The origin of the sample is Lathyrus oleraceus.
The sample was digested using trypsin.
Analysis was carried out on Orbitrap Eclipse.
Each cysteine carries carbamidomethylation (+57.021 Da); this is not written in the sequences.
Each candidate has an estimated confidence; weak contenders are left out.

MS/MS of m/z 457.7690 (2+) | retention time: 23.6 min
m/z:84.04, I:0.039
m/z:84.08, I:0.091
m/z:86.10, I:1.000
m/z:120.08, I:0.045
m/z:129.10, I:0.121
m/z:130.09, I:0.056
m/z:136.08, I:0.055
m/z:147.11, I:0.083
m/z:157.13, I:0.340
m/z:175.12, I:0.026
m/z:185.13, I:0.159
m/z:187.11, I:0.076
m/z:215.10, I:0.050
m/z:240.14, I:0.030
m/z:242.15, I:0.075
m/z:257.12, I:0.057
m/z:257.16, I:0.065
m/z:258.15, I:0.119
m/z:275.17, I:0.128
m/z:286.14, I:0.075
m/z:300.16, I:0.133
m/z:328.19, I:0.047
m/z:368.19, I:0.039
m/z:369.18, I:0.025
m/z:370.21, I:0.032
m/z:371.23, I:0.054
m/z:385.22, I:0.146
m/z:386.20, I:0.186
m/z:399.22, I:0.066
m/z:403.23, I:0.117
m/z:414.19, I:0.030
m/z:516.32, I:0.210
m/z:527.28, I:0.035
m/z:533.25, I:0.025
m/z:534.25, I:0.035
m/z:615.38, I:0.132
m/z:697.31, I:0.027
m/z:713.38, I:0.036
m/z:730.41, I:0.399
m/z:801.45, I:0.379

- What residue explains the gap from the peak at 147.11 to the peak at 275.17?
  The separation is 128.06, consistent with glutamine (Q) at residue mass 128.06.

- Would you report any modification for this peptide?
  No reportable modification.

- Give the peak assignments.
  147.11: y1 +K
275.17: y2 +Q
403.23: y3 +Q
516.32: y4 +I
615.38: y5 +V
730.41: y6 +D
801.45: y7 +A
185.13: b2 +IA
300.16: b3 +D
399.22: b4 +V
129.10: y1-H2O
130.09: y1-NH3
257.16: y2-H2O
258.15: y2-NH3
385.22: y3-H2O
386.20: y3-NH3
713.38: y6-NH3
157.13: a2
371.23: a4
187.11: internal DV-CO
215.10: internal DV
242.15: internal IQ
257.12: internal QQ
286.14: internal ADV
328.19: internal DVI
370.21: internal IQQ
84.04: Imm-Q-NH3
84.08: Imm-K-NH3
86.10: Imm-L/I

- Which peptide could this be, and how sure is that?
  IADVIQQK, very strong

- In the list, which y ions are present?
  y1, y2, y3, y4, y5, y6 and y7.

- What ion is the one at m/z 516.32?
  m/z 516.32 corresponds to y4, i.e. the last 4 residues (IQQK), charge 1+.

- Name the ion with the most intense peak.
  The ion at m/z 86.10 is Imm-L/I, corresponding to the immonium ion of leucine or isoleucine.

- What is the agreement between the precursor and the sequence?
  The calculated value is m/z 457.7689, and the resulting error is +0.2 ppm.